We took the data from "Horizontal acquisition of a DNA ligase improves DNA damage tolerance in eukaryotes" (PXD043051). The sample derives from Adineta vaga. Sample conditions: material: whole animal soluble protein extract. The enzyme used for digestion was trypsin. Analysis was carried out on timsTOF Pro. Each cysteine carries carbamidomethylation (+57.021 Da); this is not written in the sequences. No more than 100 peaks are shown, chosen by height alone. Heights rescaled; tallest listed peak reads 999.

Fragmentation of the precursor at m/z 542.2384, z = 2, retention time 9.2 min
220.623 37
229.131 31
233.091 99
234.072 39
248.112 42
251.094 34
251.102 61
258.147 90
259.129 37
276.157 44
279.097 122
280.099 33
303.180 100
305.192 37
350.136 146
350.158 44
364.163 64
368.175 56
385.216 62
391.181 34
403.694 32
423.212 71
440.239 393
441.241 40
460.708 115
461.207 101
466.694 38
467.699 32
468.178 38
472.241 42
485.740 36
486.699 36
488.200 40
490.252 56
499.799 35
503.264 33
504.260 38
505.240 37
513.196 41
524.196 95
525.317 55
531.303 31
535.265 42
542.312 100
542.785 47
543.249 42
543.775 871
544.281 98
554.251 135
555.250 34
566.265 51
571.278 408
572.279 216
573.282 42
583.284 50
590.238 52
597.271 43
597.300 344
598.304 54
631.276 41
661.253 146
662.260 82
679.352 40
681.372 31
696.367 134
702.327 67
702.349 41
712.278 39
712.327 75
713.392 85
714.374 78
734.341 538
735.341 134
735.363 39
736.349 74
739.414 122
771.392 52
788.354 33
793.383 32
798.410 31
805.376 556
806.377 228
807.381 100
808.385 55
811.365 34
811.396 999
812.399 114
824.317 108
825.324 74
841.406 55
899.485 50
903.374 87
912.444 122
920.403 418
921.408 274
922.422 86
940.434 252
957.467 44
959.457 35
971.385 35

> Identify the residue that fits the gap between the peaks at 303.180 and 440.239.
Between the peaks lies a gap of 137.059, matching histidine (H), for which the residue mass is 137.059.

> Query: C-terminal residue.
Arginine (R).

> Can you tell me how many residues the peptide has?
8 amino acid residues.

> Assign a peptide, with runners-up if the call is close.
YDAYMHQR (99%)

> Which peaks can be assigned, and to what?
| m/z | ion |
|---|---|
| 303.180 | y2 +QR |
| 440.239 | y3 +H |
| 571.278 | y4 +M |
| 734.341 | y5 +Y |
| 805.376 | y6 +A |
| 920.403 | y7 +D |
| 460.708 | y7(2+) |
| 279.097 | b2 +YD |
| 350.136 | b3 +A |
| 513.196 | b4 +Y |
| 423.212 | y3-NH3 |
| 554.251 | y4-NH3 |
| 788.354 | y6-NH3 |
| 903.374 | y7-NH3 |
| 251.102 | a2 |
| 280.099 | b2 iso1 |
| 441.241 | y3 iso1 |
| 461.207 | y7(2+) iso1 |
| 555.250 | y4-NH3 iso1 |
| 572.279 | y4 iso1 |
| 573.282 | y4 iso2 |
| 735.341 | y5 iso1 |
| 736.349 | y5 iso2 |
| 806.377 | y6 iso1 |
| 807.381 | y6 iso2 |
| 808.385 | y6 iso3 |
| 921.408 | y7 iso1 |

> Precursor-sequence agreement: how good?
Error in ppm: +1.7 (calculated m/z 542.2375).

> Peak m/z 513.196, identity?
The ion b4 gives the peak at m/z 513.196; it corresponds to the first 4 residues (YDAY), charge 1+.